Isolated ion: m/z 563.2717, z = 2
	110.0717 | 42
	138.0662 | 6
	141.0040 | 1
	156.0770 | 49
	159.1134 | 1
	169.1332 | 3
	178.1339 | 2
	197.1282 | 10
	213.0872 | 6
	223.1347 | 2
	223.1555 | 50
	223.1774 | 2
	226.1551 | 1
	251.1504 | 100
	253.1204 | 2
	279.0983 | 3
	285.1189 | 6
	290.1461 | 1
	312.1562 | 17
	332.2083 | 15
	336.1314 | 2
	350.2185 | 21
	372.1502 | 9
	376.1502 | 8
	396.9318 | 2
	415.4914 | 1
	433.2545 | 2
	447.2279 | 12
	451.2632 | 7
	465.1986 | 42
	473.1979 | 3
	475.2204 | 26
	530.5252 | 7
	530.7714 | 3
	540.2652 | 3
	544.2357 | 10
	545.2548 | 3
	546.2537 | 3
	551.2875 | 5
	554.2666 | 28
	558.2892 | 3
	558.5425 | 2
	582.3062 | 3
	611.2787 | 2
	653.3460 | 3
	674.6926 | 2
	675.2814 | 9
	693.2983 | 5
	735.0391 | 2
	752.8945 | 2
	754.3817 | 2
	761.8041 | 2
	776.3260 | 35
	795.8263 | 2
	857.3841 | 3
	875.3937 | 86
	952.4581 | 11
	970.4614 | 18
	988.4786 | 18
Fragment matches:
mz,ion
156.0770,y1
285.1189,y2
372.1502,y3
473.1979,y4
544.2357,y5
675.2814,y6
776.3260,y7
875.3937,y8
988.4786,y9
251.1504,b2
350.2185,b3
451.2632,b4
582.3062,b5
653.3460,b6
754.3817,b7
970.4614,b9
138.0662,y1-H2O
857.3841,y8-H2O
332.2083,b3-H2O
433.2545,b4-H2O
952.4581,b9-H2O
223.1555,a2
554.2666,parent-H2O²⁺
110.0717,Imm-H
Top candidate: HLVTMATSEH
Reliability: 99%
PTMs: none; Chemical formula: C47H76N14O16S; Calculated monoisotopic mass: 1124.5284 Da; Mass error: +0.4 ppm; Matched intensity: 74%; Protein: Rap1 GTPase-GDP dissociation stimulator 1 (RAP1GDS1, P52306); Protein positions: 494-503; Stretches of unproven order: none

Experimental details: The sample was obtained from Homo sapiens. Fragmented using HCD.